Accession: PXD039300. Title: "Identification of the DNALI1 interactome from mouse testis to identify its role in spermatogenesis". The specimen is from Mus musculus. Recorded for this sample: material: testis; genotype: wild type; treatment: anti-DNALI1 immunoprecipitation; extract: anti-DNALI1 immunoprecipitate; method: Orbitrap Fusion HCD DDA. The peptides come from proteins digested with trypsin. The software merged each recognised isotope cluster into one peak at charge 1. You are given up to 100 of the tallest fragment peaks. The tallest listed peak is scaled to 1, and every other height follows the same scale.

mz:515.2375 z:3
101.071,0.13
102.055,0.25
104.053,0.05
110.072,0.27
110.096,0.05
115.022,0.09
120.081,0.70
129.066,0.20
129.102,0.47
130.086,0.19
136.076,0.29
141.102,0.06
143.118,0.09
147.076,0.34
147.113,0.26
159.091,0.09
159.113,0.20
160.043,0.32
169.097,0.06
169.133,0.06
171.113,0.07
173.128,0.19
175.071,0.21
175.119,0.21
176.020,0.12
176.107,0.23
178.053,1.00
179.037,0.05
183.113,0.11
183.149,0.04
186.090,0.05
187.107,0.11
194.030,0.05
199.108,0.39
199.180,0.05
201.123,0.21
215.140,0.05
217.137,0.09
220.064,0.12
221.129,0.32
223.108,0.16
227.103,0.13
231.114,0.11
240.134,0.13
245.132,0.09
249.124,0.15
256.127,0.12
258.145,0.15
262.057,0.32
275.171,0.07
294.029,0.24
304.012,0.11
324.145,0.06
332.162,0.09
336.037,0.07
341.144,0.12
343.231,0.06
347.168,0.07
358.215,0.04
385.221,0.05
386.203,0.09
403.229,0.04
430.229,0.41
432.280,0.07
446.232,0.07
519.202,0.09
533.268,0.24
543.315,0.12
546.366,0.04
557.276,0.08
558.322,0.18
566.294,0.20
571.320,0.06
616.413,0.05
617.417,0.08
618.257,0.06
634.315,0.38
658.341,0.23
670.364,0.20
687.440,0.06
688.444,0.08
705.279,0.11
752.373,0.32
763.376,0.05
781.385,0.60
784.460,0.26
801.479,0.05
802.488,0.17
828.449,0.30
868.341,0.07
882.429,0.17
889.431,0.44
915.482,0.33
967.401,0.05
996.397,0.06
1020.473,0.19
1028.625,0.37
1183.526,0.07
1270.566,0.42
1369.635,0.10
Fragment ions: {"147.113": "y1 +K", "275.171": "y2 +Q", "403.229": "y3 +Q", "566.294": "y4 +Y", "752.373": "y5 +W", "889.431": "y6 +H", "1020.473": "y7 +M", "1183.526": "y8 +Y", "1270.566": "y9 +S", "1369.635": "y10 +V", "175.071": "b2 +SS", "129.102": "y1-18", "130.086": "y1-17", "258.145": "y2-17", "385.221": "y3-18", "386.203": "y3-17", "256.127": "b3-18", "147.076": "a2", "519.202": "int SYMH", "101.071": "imm. Q", "104.053": "imm. M", "110.072": "imm. H", "136.076": "imm. Y", "159.091": "imm. W"}
Proposed peptide: SSVSYMHWYQQK 99%
Modifications: none
Elemental formula: C70H98N18O20S
Mass error: -1.2 ppm
Matched intensity: 27%
Cleavages seen: 10 of 11
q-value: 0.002
Specificity: one end was not made by the enzyme